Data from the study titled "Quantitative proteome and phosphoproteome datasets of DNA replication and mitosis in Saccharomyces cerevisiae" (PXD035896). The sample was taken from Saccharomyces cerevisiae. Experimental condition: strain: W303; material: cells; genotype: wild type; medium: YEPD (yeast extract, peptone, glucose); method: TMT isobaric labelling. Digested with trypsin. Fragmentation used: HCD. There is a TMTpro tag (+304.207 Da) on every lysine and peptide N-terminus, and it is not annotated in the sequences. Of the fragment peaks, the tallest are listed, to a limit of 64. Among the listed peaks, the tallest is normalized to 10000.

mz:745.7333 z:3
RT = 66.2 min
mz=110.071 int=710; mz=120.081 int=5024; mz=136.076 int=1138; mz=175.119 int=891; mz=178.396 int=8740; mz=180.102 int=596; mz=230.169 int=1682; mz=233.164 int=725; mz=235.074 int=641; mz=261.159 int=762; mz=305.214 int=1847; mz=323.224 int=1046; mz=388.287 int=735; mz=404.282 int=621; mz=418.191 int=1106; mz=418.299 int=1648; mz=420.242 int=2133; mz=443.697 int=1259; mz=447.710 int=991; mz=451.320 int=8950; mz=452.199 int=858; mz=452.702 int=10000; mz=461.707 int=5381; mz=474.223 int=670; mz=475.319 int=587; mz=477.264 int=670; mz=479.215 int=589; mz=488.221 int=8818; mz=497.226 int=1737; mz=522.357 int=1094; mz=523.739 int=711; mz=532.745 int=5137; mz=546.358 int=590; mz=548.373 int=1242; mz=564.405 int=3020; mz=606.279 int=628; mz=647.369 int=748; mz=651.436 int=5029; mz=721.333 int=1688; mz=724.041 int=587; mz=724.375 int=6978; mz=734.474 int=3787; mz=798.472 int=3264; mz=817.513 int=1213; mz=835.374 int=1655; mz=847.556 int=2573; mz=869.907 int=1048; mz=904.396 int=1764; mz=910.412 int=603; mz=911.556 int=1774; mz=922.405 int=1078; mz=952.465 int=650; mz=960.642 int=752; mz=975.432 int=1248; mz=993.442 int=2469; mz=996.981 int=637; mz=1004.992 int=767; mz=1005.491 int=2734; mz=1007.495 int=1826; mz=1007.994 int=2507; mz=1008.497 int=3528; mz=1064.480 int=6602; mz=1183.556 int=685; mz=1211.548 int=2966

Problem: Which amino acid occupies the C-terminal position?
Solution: Lysine (K).

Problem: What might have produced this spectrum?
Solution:
1. N[Deamidated]GEDNSAAFLLM[Oxidation]SLK, confident, 99%

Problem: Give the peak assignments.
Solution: 451.320 y_1 | 564.405 y_2 | 651.436 y_3 | 798.472 y_4 | 911.556 y_5 | 420.242 b_1 | 477.264 b_2 | 721.333 b_4 | 835.374 b_5 | 922.405 b_6 | 993.442 b_7 | 1064.480 b_8 | 1211.548 b_9 | 734.474 y_4-64 | 847.556 y_5-64 | 960.642 y_6-64 | 904.396 b_6-18 | 975.432 b_7-18 | 1183.556 a_9 | 120.081 immonium F | 305.214 cleaved tag

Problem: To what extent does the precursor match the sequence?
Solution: The calculated m/z is 745.7323, so the error is +1.4 ppm.